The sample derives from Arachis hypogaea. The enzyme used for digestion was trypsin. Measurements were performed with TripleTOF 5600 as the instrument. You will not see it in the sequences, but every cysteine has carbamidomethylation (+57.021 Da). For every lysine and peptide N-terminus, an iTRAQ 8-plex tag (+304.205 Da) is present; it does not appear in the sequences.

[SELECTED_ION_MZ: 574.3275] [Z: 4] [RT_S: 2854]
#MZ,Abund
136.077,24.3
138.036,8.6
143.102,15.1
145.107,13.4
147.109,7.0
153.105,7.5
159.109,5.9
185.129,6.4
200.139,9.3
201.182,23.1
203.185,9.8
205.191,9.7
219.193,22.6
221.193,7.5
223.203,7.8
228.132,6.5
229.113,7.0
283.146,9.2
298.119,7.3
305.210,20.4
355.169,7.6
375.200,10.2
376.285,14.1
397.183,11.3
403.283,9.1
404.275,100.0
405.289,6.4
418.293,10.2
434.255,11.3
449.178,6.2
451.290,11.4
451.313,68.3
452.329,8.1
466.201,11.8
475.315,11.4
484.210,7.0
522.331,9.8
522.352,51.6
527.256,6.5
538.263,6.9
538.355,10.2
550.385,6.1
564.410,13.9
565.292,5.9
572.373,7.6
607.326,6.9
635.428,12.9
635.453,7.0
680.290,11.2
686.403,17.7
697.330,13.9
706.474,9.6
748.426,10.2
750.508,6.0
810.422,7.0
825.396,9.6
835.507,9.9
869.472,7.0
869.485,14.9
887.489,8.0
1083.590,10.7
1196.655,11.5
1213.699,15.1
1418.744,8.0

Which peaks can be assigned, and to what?
451.313 -> y1 +K, 522.352 -> y2 +A, 635.428 -> y3 +L, 706.474 -> y4 +A, 835.507 -> y5 +E, 404.275 -> b1 +V, 572.373 -> b3 +PA, 686.403 -> b4 +N, 887.489 -> b6 +NS, 1213.699 -> b9 +VNL, 869.472 -> b6-H2O, 1083.590 -> b8-NH3, 1196.655 -> b9-NH3, 376.285 -> a1, 185.129 -> internal AL, 200.139 -> internal NL-CO, 228.132 -> internal NL, 229.113 -> internal VE, 375.200 -> internal NLF, 397.183 -> internal PANN, 484.210 -> internal PANNS, 305.210 -> cleaved tag

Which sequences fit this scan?
VPANNSVNLFVEALAK [near certain, 99%]

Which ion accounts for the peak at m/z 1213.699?
Peak m/z 1213.699 -> b9: the first 9 residues (VPANNSVNL), charge 1+.

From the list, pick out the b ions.
b1, b3, b4, b6 and b9.

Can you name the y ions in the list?
y1, y2, y3, y4 and y5.

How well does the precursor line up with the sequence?
Calculation gives m/z 574.3387, hence an error of -19.4 ppm.